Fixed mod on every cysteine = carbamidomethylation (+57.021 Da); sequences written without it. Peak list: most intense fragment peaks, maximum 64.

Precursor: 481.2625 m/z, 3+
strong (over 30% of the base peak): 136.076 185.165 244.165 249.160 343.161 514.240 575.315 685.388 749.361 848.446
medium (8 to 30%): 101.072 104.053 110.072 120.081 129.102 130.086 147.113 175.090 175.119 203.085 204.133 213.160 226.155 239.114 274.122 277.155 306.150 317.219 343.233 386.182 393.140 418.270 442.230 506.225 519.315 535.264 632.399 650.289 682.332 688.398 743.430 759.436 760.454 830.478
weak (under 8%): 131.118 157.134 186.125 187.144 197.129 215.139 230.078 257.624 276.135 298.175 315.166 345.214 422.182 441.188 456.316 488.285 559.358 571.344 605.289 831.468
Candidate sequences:
  THFQPAQLTTLGK 99%
PTMs: none
Monoisotopic mass: 1440.7725 Da
Measured neutral mass: 1440.766 Da
Termini: one end was not made by the enzyme
Peak annotations: 101.072 = immonium Q, 110.072 = immonium H, 120.081 = immonium F, 129.102 = y(1)-H2O, 130.086 = y(1)-NH3, 147.113 = y(1), 186.125 = y(2)-H2O, 204.133 = y(2), 239.114 = b(2), 257.624 = b(4)^2, 306.150 = b(5)^2, 317.219 = y(3), 386.182 = b(3), 418.270 = y(4), 514.240 = b(4), 519.315 = y(5), 632.399 = y(6), 682.332 = b(6), 743.430 = y(7)-NH3, 760.454 = y(7)

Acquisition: Proteolytic enzyme: trypsin. Fragmentation was carried out by HCD.